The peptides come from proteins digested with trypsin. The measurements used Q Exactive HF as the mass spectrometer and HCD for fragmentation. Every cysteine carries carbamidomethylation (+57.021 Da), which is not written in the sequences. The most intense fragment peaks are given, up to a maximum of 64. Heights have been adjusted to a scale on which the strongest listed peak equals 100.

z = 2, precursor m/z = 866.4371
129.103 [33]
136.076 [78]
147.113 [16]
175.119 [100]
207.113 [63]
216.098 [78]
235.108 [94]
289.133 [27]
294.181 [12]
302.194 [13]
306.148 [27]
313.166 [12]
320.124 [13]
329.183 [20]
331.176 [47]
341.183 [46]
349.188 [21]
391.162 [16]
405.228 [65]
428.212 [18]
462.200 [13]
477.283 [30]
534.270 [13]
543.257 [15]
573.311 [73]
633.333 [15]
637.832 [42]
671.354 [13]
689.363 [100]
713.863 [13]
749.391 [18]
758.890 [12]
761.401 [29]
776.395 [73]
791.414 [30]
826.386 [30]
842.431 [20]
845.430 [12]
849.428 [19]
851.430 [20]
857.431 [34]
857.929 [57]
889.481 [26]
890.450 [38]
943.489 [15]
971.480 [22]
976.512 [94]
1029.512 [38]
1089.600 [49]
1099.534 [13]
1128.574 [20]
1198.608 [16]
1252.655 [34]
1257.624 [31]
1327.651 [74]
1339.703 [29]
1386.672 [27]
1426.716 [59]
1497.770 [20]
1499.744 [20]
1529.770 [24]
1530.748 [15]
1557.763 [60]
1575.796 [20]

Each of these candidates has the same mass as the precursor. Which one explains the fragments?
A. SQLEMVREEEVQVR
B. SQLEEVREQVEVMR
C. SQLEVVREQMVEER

SQLEEVREQVEVMR, labeled B. Looking at matched b and y ions, we get 6 for A, 19 for B and 6 for C.

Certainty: 99%
Identified fragments: [(175.119, "y1"), (216.098, "b2"), (289.133, "y2-NH3"), (329.183, "b3"), (405.228, "y3"), (534.270, "y4"), (573.311, "y9^2+"), (633.333, "y5"), (637.832, "y10^2+"), (713.863, "b12^2+"), (758.890, "y12^2+"), (761.401, "y6"), (842.431, "b7"), (857.431, "precursor-H2O^2+"), (857.929, "precursor-NH3^2+"), (890.450, "y7"), (943.489, "a8"), (971.480, "b8"), (1029.512, "y8-NH3"), (1099.534, "b9"), (1128.574, "y9-NH3"), (1198.608, "b10"), (1257.624, "y10-NH3"), (1327.651, "b11"), (1386.672, "y11-NH3"), (1426.716, "b12"), (1499.744, "y12-NH3"), (1529.770, "a13"), (1557.763, "b13")]